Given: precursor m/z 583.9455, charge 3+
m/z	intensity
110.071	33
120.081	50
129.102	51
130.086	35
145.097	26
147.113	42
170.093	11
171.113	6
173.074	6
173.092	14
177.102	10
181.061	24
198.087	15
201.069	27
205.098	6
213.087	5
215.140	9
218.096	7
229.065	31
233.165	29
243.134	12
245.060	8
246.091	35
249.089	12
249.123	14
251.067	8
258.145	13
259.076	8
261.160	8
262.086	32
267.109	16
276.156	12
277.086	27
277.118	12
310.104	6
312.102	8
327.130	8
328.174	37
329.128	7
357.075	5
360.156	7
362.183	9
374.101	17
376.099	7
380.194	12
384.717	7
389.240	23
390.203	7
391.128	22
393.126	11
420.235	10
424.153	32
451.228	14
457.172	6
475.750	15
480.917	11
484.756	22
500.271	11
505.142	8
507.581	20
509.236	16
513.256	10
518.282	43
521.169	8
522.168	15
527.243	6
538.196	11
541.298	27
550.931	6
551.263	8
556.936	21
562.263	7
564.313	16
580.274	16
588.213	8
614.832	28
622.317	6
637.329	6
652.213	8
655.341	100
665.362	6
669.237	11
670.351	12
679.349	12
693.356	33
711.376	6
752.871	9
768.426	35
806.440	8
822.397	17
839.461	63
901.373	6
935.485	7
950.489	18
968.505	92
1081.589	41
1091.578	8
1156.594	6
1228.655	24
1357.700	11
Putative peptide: MNM[Oxidation]EFIEAIHELEK (45%); else MNM[Oxidation]EFIEALHELEK (45%); else M[Oxidation]NMEFIEAIHELEK (10%)
Measured neutral mass: 1748.815 Da
Marked peaks, taking the likeliest candidate: immonium H 110.071, immonium F 120.081, y1-18 129.102, y1-17 130.086, y1 147.113, internal IE-28 215.140, a2 218.096, b2-17 229.065, internal FI-28 233.165, internal IE 243.134, b2 246.091, internal M[Oxidation]E-28 249.089, internal EF-28 249.123, y2-18 258.145, internal M[Oxidation]E-18 259.076, internal FI 261.160, internal NM[Oxidation] 262.086, internal HE 267.109, y2 276.156, internal M[Oxidation]E 277.086, internal EF 277.118, y5^2 328.174, b3-64 329.128, internal IHE-18 362.183, b3-17 376.099, internal IHE 380.194, y6^2 384.717, y3 389.240, internal EFI 390.203, internal NM[Oxidation]E 391.128, b3 393.126, y7^2 420.235, internal M[Oxidation]EF 424.153, internal EAIH 451.228, y8-18^2 475.750, y8^2 484.756, y4-18 500.271, b4-17 505.142, internal HELE 509.236, y4 518.282, b4 522.168, internal NM[Oxidation]EF 538.196, y9^2 541.298, y10^2 614.832, y5-18 637.329, b5-17 652.213, y5 655.341, b5 669.237, y11-18^2 670.351, y11^2 679.349, y12^2 752.871, y6 768.426, y7 839.461, y8-18 950.489, y8 968.505, y9 1081.589, y10 1228.655, y11 1357.700

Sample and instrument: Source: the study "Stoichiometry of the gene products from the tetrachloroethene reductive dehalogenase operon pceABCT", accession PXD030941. Sample species: Dehalobacter restrictus. Digestion was done with trypsin. Acquired on Orbitrap Exploris 480 with HCD.